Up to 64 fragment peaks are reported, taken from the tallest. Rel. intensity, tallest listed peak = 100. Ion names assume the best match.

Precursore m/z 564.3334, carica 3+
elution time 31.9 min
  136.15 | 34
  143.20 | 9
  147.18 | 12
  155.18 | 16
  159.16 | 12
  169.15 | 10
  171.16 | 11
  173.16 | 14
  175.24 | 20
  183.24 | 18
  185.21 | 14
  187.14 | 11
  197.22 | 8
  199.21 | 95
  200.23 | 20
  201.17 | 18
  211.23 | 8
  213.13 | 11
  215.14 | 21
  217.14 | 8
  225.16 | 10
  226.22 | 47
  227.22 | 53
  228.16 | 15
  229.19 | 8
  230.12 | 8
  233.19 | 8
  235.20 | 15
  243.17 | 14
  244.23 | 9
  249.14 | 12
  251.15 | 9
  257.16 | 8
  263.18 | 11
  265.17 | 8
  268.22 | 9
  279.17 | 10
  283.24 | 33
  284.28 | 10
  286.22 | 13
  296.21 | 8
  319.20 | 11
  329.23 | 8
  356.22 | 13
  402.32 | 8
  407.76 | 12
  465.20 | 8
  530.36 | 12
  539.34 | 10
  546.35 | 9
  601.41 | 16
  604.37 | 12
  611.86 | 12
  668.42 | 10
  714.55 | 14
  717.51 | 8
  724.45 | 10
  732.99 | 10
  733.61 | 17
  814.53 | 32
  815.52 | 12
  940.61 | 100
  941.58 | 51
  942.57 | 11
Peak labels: 940.61: y8+; 199.21: a2+; 227.22: b2+; 941.58: y8+ isotope; 175.24: y1+; 601.41: y5+; 714.55: y6+; 356.22: b3+; 611.86: y11++; 530.36: y4+; 668.42: y12++; 732.99: y13++; 402.32: y3+; 257.16: y2-NH3+
Best hit: LLELGPKPELAQQVR
Conf.: high, 99%
PTMs: none
Calculated monoisotopic mass: 1689.9778 Da
Bonds covered: 9 of 14
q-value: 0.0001
From protein: Coatomer subunit alpha (550806, A0A7M7R704)
Species: Apis mellifera
Precursor neutral mass: 1689.978 Da

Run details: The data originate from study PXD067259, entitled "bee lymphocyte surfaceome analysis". The specimen is from Apis mellifera. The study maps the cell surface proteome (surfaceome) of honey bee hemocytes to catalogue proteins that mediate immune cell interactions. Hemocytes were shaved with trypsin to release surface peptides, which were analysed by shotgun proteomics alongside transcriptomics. Conditions of this sample: material: hemocytes; extract: cell-surface tryptic shaving peptides. Proteins were proteolysed with trypsin. The mass spectrometer used was Orbitrap Exploris 240, with HCD as the fragmentation method. Fragments were measured at unit resolution, so match them within 0.5 m/z.